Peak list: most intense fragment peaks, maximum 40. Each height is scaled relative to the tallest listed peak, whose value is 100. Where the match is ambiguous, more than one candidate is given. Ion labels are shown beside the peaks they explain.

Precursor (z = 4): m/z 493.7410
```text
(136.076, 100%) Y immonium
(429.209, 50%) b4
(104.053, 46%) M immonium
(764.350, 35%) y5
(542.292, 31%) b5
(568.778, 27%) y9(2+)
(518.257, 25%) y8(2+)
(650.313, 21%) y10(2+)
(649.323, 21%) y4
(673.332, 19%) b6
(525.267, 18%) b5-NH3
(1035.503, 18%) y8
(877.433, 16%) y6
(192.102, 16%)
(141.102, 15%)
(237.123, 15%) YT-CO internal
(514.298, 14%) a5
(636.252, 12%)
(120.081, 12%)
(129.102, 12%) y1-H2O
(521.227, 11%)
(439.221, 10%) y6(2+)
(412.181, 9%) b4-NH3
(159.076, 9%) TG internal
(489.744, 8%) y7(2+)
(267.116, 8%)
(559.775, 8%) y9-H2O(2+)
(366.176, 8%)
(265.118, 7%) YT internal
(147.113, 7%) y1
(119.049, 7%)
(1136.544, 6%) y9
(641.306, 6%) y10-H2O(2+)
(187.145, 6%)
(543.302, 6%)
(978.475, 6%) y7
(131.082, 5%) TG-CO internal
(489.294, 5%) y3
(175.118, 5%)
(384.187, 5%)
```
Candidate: [+57.0215]-KGADIMYTGTLDC[+57.0215]WRK
Probability correct: 0.35
Not ruled out: K[+57.0215]GADIMYTGTLDC[+57.0215]WRK, 0.25; KGAD[+57.0215]IMYTGTLDC[+57.0215]WRK, 0.10; anything else, 0.30

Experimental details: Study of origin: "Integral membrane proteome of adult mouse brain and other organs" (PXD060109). The sample is from Mus musculus. The protein sample was treated with trypsin for digestion.